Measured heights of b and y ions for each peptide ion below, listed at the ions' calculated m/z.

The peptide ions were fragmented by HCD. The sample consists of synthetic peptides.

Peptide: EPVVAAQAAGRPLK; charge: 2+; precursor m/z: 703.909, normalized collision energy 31
147.113	10	y1
227.103	9	b2
326.171	11	b3
357.250	13	y3
420.756	3	y8^2+
425.239	11	b4
456.275	4	y9^2+
491.793	10	y10^2+
496.277	10	b5
513.351	2	y4
541.327	16	y11^2+
567.314	8	b6
570.372	22	y5
590.862	6	y12^2+
639.388	22	y13^2+
641.409	29	y6
712.446	49	y7
766.409	3	b8
837.446	2	b9
840.505	51	y8
911.542	81	y9
982.579	100	y10
1050.569	6	b11
1081.648	39	y11
1180.716	12	y12
1260.706	3	b13

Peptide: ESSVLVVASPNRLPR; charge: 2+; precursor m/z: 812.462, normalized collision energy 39
175.119	52	y1
217.082	29	b2
272.172	61	y2
304.114	100	b3
385.256	32	y3
403.182	81	b4
420.246	13	y7^2+
455.764	16	y8^2+
505.299	26	y9^2+
516.266	45	b5
541.357	10	y4
554.833	23	y10^2+
611.375	32	y11^2+
615.335	16	b6
660.909	13	y12^2+
704.425	16	y13^2+
747.941	35	y14^2+
752.453	23	y6
839.485	23	y7
910.522	45	y8
1009.590	52	y9
1108.659	35	y10
1221.743	23	y11
1239.669	10	b12
1449.806	3	b14

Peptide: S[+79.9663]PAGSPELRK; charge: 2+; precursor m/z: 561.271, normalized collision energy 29
147.113	7	y1
265.058	8	b2
321.700	3	y5^2+
336.096	13	b3
393.727	7	y7^2+
416.298	7	y3
429.246	15	y8^2+
477.772	61	y9^2+
642.393	38	y5
729.425	12	y6
786.447	100	y7
857.484	14	y8

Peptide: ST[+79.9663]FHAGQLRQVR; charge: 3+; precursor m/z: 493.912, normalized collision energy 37
175.119	15	y1
274.187	2	y2
336.219	1	y5^2+
400.248	1	y6^2+
402.246	6	y3
428.759	28	y7^2+
464.278	100	y8^2+
532.807	82	y9^2+
606.341	20	y10^2+
927.548	1	y8

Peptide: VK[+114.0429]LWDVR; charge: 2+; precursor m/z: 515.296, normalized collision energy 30
175.119	13	y1
274.187	100	y2
342.214	13	b2
389.214	11	y3
455.298	9	b3
465.761	15	y6^2+
575.294	33	y4
641.377	2	b4
688.378	96	y5
756.404	11	b5
930.516	18	y6

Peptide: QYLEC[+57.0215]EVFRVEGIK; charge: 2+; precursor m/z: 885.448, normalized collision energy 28
147.113	99	y1
260.197	22	y2
292.129	94	b2
317.218	100	y3
405.213	64	b3
446.261	54	y4
534.256	16	b4
545.329	19	y5
618.824	16	y10^2+
683.345	16	y11^2+
701.430	25	y6
739.887	45	y12^2+
755.853	39	b12^2+
812.395	26	b13^2+
821.419	23	y13^2+
848.499	70	y7
947.567	62	y8
1076.610	54	y9
1236.641	71	y10
1453.678	19	b11
1478.767	42	y12

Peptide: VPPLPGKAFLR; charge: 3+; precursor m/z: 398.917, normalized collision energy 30
175.119	5	y1
197.128	10	b2
288.203	4	y2
317.705	4	y5^2+
346.216	3	y6^2+
394.742	100	y7^2+
435.271	12	y3
451.285	9	y8^2+
499.811	22	y9^2+
506.309	23	y4
548.337	29	y10^2+
634.404	4	y5
691.425	12	y6
788.478	72	y7
901.562	3	y8
998.615	3	y9

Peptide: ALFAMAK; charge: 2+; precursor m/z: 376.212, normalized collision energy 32
147.113	42	y1
185.128	35	b2
218.150	90	y2
284.152	3	y5^2+
332.197	11	b3
349.190	67	y3
420.228	69	y4
567.296	100	y5
680.380	7	y6

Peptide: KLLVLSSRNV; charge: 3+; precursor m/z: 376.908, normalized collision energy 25
118.086	2	y1
242.186	3	b2
281.651	10	y5^2+
327.731	1	b6^2+
338.193	4	y6^2+
355.270	13	b3
371.247	9	b7^2+
388.230	4	y3
454.339	87	b4
475.262	29	y4
506.319	6	b9^2+
562.294	100	y5
567.423	16	b5
675.378	7	y6

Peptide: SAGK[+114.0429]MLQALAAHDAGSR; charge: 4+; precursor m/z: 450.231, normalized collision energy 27
159.076	31	b2
175.119	2	y1
216.098	3	b3
229.622	2	b4^2+
295.142	3	b5^2+
299.823	3	y9^3+
319.172	5	y3
321.651	35	y6^2+
351.684	6	b6^2+
357.170	27	y7^2+
390.210	24	y4
392.688	56	y8^2+
415.713	4	b7^2+
449.230	51	y9^2+
451.232	2	b8^2+
458.236	7	b4
484.749	100	y10^2+
505.237	33	y5
528.275	15	y14^3+
541.935	4	b16^3+
547.283	24	y15^3+
548.778	33	y11^2+
570.962	4	y16^3+
589.276	21	b5
605.320	24	y12^2+
642.295	31	y6
670.841	39	y13^2+
702.360	16	b6
713.333	28	y7
784.370	34	y8
830.419	2	b7
897.454	9	y9
901.456	3	b8
968.491	6	y10

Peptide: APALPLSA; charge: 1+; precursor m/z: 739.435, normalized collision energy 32
169.097	23	b2
177.087	5	y2
240.134	76	b3
290.171	7	y3
353.218	35	b4
387.224	100	y4
450.271	9	b5
500.308	10	y5
563.355	8	b6
650.387	3	b7
668.398	3	y7

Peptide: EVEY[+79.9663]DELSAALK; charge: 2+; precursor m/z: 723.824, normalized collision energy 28
147.113	31	y1
229.118	25	b2
260.197	23	y2
331.234	33	y3
358.161	4	b3
402.271	29	y4
489.303	100	y5
602.387	51	y6
609.768	67	y10^2+
659.302	12	y11^2+
731.430	26	y7
846.457	67	y8
1089.486	82	y9
1218.529	65	y10

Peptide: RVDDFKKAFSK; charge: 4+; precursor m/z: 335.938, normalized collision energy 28
147.113	12	y1
226.629	1	y4^2+
234.145	25	y2
256.177	22	b2
285.841	73	y7^3+
290.676	4	y5^2+
324.183	5	y8^3+
354.724	22	y6^2+
371.204	45	b3
381.213	17	y3
398.880	1	b10^3+
428.258	12	y7^2+
445.248	2	b7^2+
452.250	19	y4
480.767	4	b8^2+
485.771	3	y8^2+
486.231	100	b4
543.285	2	y9^2+
554.301	1	b9^2+
580.345	21	y5
633.299	4	b5
708.440	4	y6
761.394	4	b6
855.509	1	y7